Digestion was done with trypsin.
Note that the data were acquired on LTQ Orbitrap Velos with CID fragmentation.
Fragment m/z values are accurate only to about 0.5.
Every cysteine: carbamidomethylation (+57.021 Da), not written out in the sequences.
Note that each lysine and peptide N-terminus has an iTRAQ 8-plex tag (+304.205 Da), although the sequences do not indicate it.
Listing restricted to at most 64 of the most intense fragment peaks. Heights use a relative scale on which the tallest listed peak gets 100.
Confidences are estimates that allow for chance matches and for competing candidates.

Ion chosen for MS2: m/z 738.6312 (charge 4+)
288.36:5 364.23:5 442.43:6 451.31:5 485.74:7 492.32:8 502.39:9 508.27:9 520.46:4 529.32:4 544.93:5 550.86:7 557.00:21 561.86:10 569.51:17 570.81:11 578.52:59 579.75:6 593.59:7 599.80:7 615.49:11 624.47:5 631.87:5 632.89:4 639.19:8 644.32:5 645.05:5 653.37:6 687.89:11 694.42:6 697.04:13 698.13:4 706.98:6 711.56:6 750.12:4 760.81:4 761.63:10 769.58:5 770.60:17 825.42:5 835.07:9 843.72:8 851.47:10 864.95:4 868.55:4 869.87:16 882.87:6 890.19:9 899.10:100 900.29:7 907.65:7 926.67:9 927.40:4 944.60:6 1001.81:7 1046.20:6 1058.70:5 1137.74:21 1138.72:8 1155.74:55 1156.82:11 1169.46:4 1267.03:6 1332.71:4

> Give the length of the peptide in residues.
24 amino acid residues.

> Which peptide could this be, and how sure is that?
#1 HQLATDSTFSM[Oxidation]EQPGGTLDLTLIR (0.99)

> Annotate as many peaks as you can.
m/z 288.36: y2
m/z 442.43: b1
m/z 502.39: y4
m/z 529.32: b7++
m/z 570.81: b8-H2O++
m/z 578.52: y11++
m/z 615.49: y5
m/z 653.37: b9++
m/z 687.89: b10-H2O++
m/z 697.04: b10++
m/z 706.98: y13++
m/z 770.60: b11++
m/z 835.07: b12++
m/z 843.72: y7
m/z 890.19: b13-H2O++
m/z 899.10: b13++
m/z 926.67: y8-H2O
m/z 944.60: y8
m/z 1058.70: y10
m/z 1137.74: y11-H2O
m/z 1155.74: y11
m/z 1156.82: y11 iso1
m/z 1332.71: b22++

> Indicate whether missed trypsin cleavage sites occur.
None were missed.